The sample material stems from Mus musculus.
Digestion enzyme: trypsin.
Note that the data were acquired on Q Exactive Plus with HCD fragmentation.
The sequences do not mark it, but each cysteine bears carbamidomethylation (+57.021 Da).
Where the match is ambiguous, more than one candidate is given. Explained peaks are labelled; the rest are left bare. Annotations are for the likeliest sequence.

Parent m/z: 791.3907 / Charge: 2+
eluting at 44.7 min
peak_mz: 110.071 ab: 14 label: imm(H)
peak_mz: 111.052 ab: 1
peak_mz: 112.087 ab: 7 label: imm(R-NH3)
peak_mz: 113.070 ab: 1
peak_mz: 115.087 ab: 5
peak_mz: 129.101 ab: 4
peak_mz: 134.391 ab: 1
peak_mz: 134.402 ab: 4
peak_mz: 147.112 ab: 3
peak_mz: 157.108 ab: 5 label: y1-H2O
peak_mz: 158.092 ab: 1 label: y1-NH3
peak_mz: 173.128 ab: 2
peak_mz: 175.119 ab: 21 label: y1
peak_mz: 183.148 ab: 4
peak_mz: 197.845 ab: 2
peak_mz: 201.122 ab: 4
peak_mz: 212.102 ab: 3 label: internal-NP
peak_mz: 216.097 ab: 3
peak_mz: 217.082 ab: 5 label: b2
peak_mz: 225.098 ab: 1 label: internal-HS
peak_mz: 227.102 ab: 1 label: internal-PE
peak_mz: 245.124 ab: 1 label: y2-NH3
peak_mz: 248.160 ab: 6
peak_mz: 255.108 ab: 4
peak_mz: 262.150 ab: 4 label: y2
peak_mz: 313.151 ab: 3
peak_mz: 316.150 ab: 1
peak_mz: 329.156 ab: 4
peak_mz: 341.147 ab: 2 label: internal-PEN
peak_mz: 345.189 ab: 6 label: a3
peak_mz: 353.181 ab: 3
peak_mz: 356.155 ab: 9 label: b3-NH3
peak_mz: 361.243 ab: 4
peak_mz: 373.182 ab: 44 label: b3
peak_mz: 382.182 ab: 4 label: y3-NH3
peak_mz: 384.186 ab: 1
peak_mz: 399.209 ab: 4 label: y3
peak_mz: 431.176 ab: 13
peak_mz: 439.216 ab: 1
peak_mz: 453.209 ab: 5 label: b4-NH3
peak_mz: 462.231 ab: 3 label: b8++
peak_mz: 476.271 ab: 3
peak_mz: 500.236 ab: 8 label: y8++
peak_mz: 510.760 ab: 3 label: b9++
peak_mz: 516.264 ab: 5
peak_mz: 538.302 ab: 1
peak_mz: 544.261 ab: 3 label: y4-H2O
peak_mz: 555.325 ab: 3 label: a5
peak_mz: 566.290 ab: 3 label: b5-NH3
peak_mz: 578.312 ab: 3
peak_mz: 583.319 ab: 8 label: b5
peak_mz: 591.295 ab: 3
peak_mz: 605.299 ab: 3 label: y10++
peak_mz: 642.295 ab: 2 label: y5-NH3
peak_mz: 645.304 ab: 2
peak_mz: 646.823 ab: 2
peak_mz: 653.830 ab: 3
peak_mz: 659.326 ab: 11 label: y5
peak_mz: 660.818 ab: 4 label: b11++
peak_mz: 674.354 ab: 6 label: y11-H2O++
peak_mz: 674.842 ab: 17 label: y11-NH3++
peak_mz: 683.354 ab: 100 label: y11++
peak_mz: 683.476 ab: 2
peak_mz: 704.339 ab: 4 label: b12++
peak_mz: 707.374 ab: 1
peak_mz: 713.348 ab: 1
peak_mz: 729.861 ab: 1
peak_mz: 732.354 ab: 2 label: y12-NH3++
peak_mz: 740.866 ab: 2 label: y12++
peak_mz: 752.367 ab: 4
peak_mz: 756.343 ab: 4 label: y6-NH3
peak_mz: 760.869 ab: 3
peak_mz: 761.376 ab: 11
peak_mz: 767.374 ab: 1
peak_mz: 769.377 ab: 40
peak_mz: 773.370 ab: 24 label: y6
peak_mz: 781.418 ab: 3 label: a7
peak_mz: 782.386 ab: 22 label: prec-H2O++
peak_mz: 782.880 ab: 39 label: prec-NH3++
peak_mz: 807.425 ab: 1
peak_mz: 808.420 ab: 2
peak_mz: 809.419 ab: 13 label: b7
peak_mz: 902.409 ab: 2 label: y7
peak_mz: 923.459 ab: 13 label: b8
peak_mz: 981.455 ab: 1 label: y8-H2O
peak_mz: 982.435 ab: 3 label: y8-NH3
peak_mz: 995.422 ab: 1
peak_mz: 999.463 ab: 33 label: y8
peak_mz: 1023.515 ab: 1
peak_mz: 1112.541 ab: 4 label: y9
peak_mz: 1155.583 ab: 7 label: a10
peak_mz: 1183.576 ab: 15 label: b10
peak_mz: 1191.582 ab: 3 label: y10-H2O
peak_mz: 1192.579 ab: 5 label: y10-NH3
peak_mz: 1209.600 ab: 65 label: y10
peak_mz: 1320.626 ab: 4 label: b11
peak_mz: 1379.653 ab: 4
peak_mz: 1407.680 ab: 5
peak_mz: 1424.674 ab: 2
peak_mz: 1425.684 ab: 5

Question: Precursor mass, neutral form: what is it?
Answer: Neutral mass: 1580.767 Da; formula: (m/z − 1.00728) × 2.

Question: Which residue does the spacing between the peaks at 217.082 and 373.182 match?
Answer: Spacing 156.100 -> arginine (R), residue mass 156.101.

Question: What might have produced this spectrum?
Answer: TDRPLPENPYHSR
Confidence: 99%

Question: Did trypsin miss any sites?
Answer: Zero missed sites.